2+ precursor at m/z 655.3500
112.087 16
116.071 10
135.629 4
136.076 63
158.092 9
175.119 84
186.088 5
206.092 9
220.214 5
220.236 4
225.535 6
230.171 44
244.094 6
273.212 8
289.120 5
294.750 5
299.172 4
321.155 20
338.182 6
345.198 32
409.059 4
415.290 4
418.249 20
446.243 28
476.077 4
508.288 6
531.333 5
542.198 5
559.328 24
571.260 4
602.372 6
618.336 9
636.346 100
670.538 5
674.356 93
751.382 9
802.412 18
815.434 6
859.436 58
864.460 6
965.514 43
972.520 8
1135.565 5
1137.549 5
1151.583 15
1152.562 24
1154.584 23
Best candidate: [+229.1629]-DTIDQGLYR
Reliability: high
Modified residues: a TMT 6/10/11-plex tag on the N-terminus
Calculated monoisotopic mass: 1308.6877 Da
Precursor error: -1.7 ppm
Explained intensity: 79%
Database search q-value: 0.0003
From protein: eIF-2-alpha kinase GCN2 (EIF2AK4, Q9P2K8)
Location: 812-820
Species: Homo sapiens
Measured neutral mass: 1308.685 Da
Annotation:
- y5, 636.346
- b4, 674.356
- y1, 175.119
- Y immonium, 136.076
- b6, 859.436
- cleaved tag, 230.171
- y8, 965.514
- b1, 345.198
- b2, 446.243
- b3, 559.328
- y2-NH3, 321.155
- a2, 418.249
- b5, 802.412
- R-NH3 immonium, 112.087
- y1-NH3, 158.092
- b7, 972.520
- int(DQ), 244.094
- y7, 864.460
- y2, 338.182
- y4, 508.288
- a3, 531.333
- int(QG), 186.088
- int(QGL), 299.172

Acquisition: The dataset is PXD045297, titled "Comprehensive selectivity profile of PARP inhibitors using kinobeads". Source species: Homo sapiens. Lysate mix (HEK293, K-562, placenta, HepG2) incubated with kinobeads and inhibitor dose series (30 uM start, 5-fold dilution); TMT labelled, no offline fractionation, Orbitrap LC-MS/MS. Recorded for this sample: material: lysate mix of HEK293, K-562, HepG2 cells and placenta; method: kinobeads pull-down, TMT labelled. The sample was digested using trypsin.